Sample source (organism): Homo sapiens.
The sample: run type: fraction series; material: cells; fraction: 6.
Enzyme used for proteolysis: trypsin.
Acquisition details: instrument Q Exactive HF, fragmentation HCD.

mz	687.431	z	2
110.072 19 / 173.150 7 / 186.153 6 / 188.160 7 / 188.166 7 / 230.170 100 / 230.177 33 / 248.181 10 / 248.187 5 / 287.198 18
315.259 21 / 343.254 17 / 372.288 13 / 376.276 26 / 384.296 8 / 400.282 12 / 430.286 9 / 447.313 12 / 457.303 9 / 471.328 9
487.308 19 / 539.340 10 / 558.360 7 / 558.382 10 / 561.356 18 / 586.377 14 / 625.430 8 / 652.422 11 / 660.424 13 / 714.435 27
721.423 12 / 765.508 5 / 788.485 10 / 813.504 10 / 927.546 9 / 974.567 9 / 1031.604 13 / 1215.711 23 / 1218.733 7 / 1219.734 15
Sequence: (+229.16)-ISGVQVNAK(+229.16) 0.99
Theoretical neutral mass: 1372.8444 Da; Explained intensity: 55%; Bonds covered: 8 of 8; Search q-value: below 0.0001; Organism: Homo sapiens; Precursor neutral mass: 1372.847 Da; Order not fixed by the main ion series: none
Labelled peaks:
376.276  y1 +K(+229.16)
447.313  y2 +A
561.356  y3 +N
660.424  y4 +V
788.485  y5 +Q
1031.604  y8 +SGV
343.254  b1 +(+229.16)-I
430.286  b2 +S
487.308  b3 +G
586.377  b4 +V
714.435  b5 +Q
813.504  b6 +V
927.546  b7 +N
315.259  a1
558.382  a4
230.170  whole tag